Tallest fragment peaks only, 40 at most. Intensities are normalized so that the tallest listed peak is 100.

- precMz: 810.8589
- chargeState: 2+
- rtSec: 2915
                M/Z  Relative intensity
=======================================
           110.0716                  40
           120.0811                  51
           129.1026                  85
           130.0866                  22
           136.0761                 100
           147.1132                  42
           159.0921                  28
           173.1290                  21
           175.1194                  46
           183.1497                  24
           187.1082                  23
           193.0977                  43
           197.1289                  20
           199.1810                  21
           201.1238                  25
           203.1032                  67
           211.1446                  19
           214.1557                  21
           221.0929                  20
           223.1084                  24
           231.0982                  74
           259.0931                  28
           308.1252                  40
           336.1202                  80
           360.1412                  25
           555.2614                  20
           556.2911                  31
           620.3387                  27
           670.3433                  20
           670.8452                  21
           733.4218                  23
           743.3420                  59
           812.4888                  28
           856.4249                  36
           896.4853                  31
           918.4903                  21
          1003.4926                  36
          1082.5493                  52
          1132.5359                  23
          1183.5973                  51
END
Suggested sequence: TEEEEFLSTYNMK
Match confidence: 99%
PTMs: none
Share of listed intensity explained: 44%
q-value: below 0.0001
Measured neutral mass: 1619.703 Da
Marked peaks: 120.0811 -> Imm-F, 129.1026 -> y(1)-18, 130.0866 -> y(1)-17, 136.0761 -> Imm-Y, 147.1132 -> y(1), 203.1032 -> a(2), 231.0982 -> b(2), 360.1412 -> b(3), 555.2614 -> y(4), 743.3420 -> y(6), 856.4249 -> y(7), 1003.4926 -> y(8), 1132.5359 -> y(9)
Looks chimeric with: GYDVTGEYLASSSLR/2 at m/z 809.39, with 175.1194 -> y(1), 221.0929 -> b(2), 336.1202 -> b(3), 620.3387 -> y(6), 733.4218 -> y(7), 896.4853 -> y(8), 1082.5493 -> y(10), 1183.5973 -> y(11)

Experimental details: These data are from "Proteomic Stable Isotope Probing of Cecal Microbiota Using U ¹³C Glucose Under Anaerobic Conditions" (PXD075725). Proteins extracted from anaerobic cultures, FASP trypsin digestion (30 kDa filters), desalted; 1 µg peptides on XSelect CSH C18 nanoLC, 90 min gradient, Orbitrap Fusion DDA, HCD MS2 at 30,000 resolution, 5 m/z isolation window. Sample conditions: organism: mouse cecal microbiota; treatment: 100% U-13C glucose labelling; medium: deoxygenated M9 medium with 0.3 g/L sodium thioglycolate; setting: anaerobic incubation. The peptides result from digestion with trypsin. Mass spectrometer: Orbitrap Fusion Lumos. Fragmentation method: HCD.